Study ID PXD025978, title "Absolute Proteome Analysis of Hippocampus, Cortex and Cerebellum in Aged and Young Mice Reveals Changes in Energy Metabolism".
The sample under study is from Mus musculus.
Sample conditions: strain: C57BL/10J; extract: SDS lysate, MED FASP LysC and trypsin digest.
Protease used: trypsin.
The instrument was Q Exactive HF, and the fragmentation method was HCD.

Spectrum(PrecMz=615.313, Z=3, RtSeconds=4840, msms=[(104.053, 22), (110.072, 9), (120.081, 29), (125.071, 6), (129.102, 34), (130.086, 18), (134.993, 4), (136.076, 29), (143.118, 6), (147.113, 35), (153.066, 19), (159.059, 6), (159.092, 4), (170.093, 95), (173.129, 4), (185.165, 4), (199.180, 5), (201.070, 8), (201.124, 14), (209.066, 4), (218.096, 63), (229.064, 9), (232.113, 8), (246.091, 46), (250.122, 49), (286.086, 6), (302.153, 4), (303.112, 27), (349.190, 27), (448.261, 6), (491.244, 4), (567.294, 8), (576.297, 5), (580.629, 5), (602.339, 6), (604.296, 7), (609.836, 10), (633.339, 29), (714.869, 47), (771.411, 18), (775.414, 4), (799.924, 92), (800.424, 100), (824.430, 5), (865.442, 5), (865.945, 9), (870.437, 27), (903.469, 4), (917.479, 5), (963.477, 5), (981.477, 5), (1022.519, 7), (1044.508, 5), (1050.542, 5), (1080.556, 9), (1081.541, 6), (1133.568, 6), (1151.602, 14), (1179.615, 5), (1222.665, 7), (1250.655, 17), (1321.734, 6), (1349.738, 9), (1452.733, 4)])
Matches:
* NMGLYGERVGAFTVVCK | 0.99
Modified residues: none
Intensity explained: 67%
Bonds covered: 10 of 16
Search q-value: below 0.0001
Source protein: Aspartate aminotransferase, mitochondrial (Got2, P05202)
Position in protein: 280-296
Taxon: Mus musculus
Measured neutral mass: 1842.917 Da
Order taken from the database: G6-V9, G10-T13
Explained peaks: 800.424: y15(2+)+i, 799.924: y15(2+), 218.096: a2, 250.122: y2, 714.869: y13(2+), 246.091: b2, 147.113: y1, 129.102: y1-H2O, 633.339: y12(2+), 120.081: F immonium, 136.076: Y immonium, 303.112: b3, 349.190: y3, 104.053: M immonium, 771.411: y14(2+), 130.086: y1-NH3, 201.124: int(TV), 229.064: b2-NH3, 865.945: y16(2+)+i, 232.113: y2-H2O, 448.261: y4, 286.086: b3-NH3, 824.430: y8, 865.442: y16(2+), 302.153: int(MGL), 173.129: int(TV-CO)